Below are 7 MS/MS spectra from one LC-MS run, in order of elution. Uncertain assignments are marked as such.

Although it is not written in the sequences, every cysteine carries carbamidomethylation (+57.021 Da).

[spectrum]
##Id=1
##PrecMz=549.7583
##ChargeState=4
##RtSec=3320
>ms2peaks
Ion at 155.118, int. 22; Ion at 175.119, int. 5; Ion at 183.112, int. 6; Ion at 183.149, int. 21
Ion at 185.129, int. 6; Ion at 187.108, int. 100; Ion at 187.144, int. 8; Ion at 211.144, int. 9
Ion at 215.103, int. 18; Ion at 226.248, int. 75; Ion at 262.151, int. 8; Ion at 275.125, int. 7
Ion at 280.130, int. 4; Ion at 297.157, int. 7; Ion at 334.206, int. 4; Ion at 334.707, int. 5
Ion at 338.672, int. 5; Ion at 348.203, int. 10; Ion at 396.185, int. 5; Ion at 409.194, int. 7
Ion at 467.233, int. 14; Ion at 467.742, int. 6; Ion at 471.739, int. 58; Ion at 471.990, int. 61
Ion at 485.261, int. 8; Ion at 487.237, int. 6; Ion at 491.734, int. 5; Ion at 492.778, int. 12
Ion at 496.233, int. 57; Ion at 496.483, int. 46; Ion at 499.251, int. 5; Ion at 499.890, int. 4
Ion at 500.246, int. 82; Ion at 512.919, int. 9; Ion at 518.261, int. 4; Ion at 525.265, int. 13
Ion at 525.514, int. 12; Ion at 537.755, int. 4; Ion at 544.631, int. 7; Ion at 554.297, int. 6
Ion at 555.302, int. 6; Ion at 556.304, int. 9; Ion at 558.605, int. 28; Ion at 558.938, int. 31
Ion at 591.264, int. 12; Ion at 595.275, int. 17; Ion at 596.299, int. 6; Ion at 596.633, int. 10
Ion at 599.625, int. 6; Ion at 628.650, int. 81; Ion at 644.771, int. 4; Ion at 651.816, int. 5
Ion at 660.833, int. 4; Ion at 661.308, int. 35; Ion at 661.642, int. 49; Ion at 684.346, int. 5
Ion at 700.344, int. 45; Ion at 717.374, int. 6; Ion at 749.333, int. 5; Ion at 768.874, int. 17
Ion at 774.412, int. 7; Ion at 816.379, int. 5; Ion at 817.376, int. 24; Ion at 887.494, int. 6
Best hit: DVPIHHPLSELS[+79.9663]DREESR
Probability correct: 0.85
Other candidates: DVPIHHPLS[+79.9663]ELSDREESR (prob. 0.15)
Same sequence; the site is what is uncertain.
Fragment assignments under the best match:
175.119  y1
187.108  a2
215.103  b2
262.151  y2
338.672  y5^2
348.203  PIH internal
396.185  y6^2
485.261  PIHH internal
487.237  y8-98^2
496.233  y16^4
496.483  y16^4 M+1
499.890  y12^3
525.265  p-98^4
525.514  p-98^4 M+1
591.264  y14^3
595.275  y10-98^2
651.816  y11-98^2
661.308  y16^3
661.642  y16^3 M+1
700.344  y12-98^2
749.333  y12^2
768.874  y13-98^2

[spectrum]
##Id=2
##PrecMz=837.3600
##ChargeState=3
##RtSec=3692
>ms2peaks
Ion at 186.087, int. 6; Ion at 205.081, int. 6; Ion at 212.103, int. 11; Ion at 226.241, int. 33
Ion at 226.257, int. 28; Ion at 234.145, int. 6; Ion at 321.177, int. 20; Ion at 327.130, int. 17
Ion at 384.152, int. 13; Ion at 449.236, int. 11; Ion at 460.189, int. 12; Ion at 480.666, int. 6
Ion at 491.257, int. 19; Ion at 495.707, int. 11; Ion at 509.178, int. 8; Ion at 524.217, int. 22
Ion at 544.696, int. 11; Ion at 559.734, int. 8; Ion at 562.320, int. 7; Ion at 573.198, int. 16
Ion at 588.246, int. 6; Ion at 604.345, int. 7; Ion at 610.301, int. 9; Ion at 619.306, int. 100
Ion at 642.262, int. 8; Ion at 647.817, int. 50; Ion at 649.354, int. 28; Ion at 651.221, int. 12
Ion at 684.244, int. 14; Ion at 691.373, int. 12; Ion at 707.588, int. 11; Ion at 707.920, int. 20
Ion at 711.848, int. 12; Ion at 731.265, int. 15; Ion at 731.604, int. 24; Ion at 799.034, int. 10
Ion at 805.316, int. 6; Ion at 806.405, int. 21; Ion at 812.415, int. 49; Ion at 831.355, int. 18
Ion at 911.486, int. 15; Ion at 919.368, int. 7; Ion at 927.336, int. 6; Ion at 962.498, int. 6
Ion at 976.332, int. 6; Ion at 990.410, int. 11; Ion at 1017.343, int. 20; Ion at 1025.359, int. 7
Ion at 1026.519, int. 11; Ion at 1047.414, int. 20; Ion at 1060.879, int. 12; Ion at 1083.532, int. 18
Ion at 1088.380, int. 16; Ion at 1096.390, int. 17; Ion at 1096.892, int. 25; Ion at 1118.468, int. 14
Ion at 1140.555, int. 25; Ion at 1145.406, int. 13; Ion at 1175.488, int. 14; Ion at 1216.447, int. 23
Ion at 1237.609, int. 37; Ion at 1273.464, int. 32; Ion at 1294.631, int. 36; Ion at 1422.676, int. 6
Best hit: HGYTNS[+79.9663]YGGAGAGPGGDVYSLQSSK
Probability correct: 0.60
Other candidates: HGYT[+79.9663]NSYGGAGAGPGGDVYSLQSSK (prob. 0.40)
Same sequence; the site is what is uncertain.
Fragment assignments under the best match:
186.087  GGA internal
212.103  GPG internal
234.145  y2
321.177  y3
327.130  PGGD internal
449.236  y4
460.189  b9-98^2
480.666  b8^2
495.707  b10-98^2
509.178  b9^2
524.217  b11-98^2
544.696  b10^2
559.734  b12-98^2
562.320  y5
588.246  b13-98^2
610.301  y12-18^2
619.306  y12^2
642.262  b6-98
647.817  y13^2
649.354  y6
711.848  y15^2
812.415  y7
831.355  p-18^3
911.486  y8
919.368  b9-98
990.410  b10-98
1017.343  b9
1026.519  y9
1083.532  y10
1088.380  b10
1118.468  b12-98
1140.555  y11
1145.406  b11
1175.488  b13-98
1216.447  b12
1237.609  y12
1273.464  b13
1294.631  y13
1422.676  y15

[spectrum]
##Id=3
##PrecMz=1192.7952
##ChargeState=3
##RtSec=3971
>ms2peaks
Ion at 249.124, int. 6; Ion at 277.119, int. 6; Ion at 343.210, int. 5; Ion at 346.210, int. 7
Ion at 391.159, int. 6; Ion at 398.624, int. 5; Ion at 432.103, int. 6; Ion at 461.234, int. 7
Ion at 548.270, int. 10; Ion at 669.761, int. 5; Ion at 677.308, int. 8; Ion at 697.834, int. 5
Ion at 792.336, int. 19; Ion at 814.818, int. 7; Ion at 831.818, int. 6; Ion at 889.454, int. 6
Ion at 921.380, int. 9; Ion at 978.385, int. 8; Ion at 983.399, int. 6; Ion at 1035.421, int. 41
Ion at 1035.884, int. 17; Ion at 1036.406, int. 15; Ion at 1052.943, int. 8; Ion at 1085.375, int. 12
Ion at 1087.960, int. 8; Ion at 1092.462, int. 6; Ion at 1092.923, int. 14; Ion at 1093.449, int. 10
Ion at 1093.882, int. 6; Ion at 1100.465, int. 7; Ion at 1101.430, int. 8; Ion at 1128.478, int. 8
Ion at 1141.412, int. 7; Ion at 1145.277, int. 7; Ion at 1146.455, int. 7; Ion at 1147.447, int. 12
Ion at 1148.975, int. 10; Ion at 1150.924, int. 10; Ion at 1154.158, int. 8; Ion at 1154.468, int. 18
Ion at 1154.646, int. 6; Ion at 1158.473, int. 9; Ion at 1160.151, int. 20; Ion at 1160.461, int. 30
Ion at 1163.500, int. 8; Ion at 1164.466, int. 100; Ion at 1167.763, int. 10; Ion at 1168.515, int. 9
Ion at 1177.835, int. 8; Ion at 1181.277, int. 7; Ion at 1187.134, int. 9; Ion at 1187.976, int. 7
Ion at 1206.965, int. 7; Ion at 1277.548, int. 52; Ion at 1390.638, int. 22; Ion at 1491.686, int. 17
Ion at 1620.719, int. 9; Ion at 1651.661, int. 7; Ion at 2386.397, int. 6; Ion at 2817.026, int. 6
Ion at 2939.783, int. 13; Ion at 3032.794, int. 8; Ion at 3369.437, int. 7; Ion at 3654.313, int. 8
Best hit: FENEADETRTS[+79.9663]NAT[+79.9663]DDETLIENEDESDQAK
Probability correct: 0.40
Other candidates: FENEADETRT[+79.9663]S[+79.9663]NATDDETLIENEDESDQAK (prob. 0.25); FENEADETRT[+79.9663]SNAT[+79.9663]DDETLIENEDESDQAK (prob. 0.15); FENEADET[+79.9663]RTS[+79.9663]NATDDETLIENEDESDQAK (prob. 0.05)
Same sequence; the site is what is uncertain.
Fragment assignments under the best match:
249.124  a2
277.119  b2
346.210  y3
391.159  b3
461.234  y4
548.270  y5
677.308  y6
792.336  y7
814.818  b14-98^2
921.380  y8
1035.421  y9
1085.375  b18-17^2
1092.462  b9
1093.882  b18^2
1101.430  b19-98^2
1141.412  b19-18^2
1146.455  y10-18
1147.447  y10-17
1160.151  p-98^3
1164.466  y10
1187.134  p-17^3
1206.965  b20^2
1277.548  y11
1390.638  y12
1491.686  y13
1620.719  y14

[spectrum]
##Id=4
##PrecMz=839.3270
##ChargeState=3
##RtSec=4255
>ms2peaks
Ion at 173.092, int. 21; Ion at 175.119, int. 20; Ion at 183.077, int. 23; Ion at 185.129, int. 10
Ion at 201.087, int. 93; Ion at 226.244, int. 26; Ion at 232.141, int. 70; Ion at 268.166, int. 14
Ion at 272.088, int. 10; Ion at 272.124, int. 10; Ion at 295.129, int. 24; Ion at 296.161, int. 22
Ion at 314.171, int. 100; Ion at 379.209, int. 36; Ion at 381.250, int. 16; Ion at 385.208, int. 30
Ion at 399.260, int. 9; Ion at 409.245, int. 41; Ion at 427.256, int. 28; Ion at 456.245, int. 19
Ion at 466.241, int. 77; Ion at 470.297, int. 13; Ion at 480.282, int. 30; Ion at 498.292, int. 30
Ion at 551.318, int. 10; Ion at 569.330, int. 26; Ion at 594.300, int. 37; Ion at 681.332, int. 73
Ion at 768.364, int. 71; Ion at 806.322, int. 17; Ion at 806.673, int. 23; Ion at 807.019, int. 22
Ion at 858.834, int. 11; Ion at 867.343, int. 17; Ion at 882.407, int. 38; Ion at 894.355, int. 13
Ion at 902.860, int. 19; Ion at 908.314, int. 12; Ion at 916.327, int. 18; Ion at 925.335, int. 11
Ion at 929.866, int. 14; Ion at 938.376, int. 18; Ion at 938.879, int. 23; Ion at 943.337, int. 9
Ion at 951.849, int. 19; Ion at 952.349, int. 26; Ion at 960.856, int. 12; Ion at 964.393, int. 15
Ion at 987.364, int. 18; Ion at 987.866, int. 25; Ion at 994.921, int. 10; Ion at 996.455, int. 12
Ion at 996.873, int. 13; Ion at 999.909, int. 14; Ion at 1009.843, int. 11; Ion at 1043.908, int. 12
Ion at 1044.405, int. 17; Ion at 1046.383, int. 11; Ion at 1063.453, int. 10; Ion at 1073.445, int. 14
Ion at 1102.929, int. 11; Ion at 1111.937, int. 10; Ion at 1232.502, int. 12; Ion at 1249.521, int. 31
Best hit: EAILAAGNES[+79.9663]DSS[+79.9663]DNNSSQSFGR
Probability correct: 0.35
Other candidates: EAILAAGNESDS[+79.9663]S[+79.9663]DNNSSQSFGR (prob. 0.35); EAILAAGNES[+79.9663]DS[+79.9663]SDNNSSQSFGR (prob. 0.30)
Same sequence; the site is what is uncertain.
Fragment assignments under the best match:
173.092  a2
175.119  y1
183.077  b2-18
185.129  AI internal
201.087  b2
232.141  y2
296.161  b3-18
314.171  b3
379.209  y3
399.260  a4
409.245  b4-18
427.256  b4
466.241  y4
470.297  a5
480.282  b5-18
498.292  b5
551.318  b6-18
569.330  b6
594.300  y5
681.332  y6
768.364  y7
806.673  p-98^3
882.407  y8
925.335  y17-98^2
960.856  y18-98^2
996.455  y9
1009.843  y18^2

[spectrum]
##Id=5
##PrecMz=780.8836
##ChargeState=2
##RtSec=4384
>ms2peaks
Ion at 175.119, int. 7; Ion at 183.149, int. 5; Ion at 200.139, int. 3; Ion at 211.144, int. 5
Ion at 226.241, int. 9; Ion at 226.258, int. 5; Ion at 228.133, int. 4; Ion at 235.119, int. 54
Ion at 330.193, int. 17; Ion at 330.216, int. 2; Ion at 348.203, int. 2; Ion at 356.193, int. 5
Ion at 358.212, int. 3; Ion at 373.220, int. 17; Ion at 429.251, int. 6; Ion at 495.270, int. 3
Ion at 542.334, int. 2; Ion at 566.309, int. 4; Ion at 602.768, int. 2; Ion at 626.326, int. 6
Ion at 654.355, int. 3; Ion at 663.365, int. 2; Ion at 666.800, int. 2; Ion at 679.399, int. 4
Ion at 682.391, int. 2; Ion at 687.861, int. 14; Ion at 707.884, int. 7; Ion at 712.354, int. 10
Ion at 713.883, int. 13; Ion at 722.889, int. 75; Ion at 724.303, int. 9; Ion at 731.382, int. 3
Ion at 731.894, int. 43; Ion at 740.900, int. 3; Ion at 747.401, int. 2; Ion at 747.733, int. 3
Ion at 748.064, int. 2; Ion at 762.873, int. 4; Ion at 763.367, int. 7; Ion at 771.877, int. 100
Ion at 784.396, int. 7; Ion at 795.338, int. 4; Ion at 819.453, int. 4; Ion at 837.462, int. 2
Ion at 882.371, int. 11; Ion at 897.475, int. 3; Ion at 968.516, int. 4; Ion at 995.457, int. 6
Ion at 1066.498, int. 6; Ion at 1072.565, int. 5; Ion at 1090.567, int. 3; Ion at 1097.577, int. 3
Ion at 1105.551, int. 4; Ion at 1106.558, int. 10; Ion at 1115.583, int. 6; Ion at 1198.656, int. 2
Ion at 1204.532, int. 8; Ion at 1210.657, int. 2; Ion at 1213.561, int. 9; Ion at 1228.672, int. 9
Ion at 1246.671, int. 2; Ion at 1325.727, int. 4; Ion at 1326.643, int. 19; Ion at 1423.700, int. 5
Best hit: HPLFAISAPSS[+79.9663]PTR
Probability correct: 0.80
Other candidates: HPLFAISAPS[+79.9663]SPTR (prob. 0.20)
Same sequence; the site is what is uncertain.
Fragment assignments under the best match:
175.119  y1
183.149  PL-28 internal
211.144  PL internal
235.119  b2
330.193  b3-18
348.203  b3
356.193  y3-17
358.212  PLF internal
373.220  y3
429.251  PLFA internal
495.270  b4
542.334  PLFAI internal
566.309  b5
626.326  y6-98
663.365  y13-98^2
679.399  b6
712.354  y13^2
724.303  y6
731.894  p-98^2
771.877  p-18^2
784.396  y8-98
795.338  y7
819.453  b8-18
837.462  b8
882.371  y8
897.475  y9-98
968.516  y10-98
995.457  y9
1066.498  y10
1090.567  b11-98
1115.583  y11-98
1213.561  y11
1228.672  y12-98
1325.727  y13-98
1326.643  y12
1423.700  y13

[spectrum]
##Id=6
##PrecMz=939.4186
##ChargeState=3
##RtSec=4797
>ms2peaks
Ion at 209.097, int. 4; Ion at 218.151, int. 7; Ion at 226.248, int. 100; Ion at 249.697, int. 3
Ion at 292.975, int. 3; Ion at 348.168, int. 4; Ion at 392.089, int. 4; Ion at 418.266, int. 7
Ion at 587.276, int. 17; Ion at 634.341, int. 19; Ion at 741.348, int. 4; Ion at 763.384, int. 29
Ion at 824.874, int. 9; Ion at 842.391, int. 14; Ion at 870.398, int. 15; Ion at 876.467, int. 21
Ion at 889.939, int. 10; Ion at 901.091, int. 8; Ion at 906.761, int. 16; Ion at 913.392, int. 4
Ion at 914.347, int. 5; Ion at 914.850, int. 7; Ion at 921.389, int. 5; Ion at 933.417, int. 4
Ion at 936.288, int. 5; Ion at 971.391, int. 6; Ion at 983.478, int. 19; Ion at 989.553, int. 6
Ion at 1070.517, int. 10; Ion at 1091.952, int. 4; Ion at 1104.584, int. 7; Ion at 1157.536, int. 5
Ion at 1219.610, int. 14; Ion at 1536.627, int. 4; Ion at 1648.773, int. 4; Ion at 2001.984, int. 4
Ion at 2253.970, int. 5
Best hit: SVDREPGELSSES[+79.9663]GSDDLIESESLAK
Probability correct: 0.60
Other candidates: SVDREPGELSSESGS[+79.9663]DDLIESESLAK (prob. 0.30); SVDREPGELSS[+79.9663]ESGSDDLIESESLAK (prob. 0.10)
Same sequence; the site is what is uncertain.
Fragment assignments under the best match:
218.151  y2
418.266  y4
587.276  b5
634.341  y6
741.348  b7
763.384  y7
824.874  y16-98^2
870.398  b8
876.467  y8
906.761  p-98^3
914.347  b17^2
914.850  b17^2 M+1
933.417  p-18^3
983.478  b9
989.553  y9
1070.517  b10
1091.952  b20^2
1104.584  y10
1157.536  b11
1219.610  y11
1648.773  y16-98

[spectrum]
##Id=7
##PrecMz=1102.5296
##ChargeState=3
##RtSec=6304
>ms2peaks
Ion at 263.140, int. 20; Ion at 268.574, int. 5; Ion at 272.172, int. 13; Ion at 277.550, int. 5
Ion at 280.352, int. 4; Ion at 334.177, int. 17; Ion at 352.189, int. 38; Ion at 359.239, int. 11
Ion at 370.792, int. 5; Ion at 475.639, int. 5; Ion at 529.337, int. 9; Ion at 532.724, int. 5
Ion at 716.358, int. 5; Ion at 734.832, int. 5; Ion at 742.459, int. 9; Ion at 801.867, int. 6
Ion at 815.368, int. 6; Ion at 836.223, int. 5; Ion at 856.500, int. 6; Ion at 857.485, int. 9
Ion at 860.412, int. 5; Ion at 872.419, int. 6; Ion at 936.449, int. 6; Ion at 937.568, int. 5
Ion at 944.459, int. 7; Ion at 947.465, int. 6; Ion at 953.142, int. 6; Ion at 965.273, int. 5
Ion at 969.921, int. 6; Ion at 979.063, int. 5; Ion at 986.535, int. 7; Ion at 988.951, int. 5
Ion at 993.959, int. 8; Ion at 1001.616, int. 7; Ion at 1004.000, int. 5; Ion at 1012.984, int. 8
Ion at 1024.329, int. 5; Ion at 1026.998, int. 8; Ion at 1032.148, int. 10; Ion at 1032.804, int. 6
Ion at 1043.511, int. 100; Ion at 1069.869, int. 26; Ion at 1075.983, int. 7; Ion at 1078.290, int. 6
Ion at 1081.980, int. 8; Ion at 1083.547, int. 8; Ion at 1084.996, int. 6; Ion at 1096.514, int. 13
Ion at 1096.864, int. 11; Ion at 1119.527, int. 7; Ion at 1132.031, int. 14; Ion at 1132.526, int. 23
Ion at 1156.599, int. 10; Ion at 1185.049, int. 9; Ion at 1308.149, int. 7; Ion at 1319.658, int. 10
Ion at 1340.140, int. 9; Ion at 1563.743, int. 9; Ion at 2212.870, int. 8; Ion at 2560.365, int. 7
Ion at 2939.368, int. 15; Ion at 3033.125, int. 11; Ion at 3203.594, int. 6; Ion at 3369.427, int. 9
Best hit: LVTSKS[+79.9663]ELDLDHPNIEDYLPSGSSINEPR
Probability correct: 0.85
Other candidates: anything else (prob. 0.15)
Fragment assignments:
272.172  y2
529.337  b5
815.368  b14^2
936.449  b16^2
944.459  y17^2
993.959  b17^2
1012.984  y18^2
1043.511  y10
1069.869  p-98^3
1096.514  p-18^3
1096.864  p-17^3
1132.031  b19^2
1132.526  b19^2 M+1
1156.599  y11
1319.658  y12
1340.140  y24-98^2
1563.743  y14

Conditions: Species sampled: Arabidopsis thaliana. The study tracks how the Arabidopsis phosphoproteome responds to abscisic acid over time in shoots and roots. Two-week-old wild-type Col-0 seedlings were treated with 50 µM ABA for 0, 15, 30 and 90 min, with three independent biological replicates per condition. Conditions of this sample: strain: Col-0; genotype: wild type; material: root; treatment: abscisic acid (ABA); dose: 50 µM; time: 0 min; extract: phosphopeptide enrichment (HAMMOC). Enzymatic digestion was performed using trypsin. The instrument in this experiment was Q Exactive; ions were fragmented by HCD.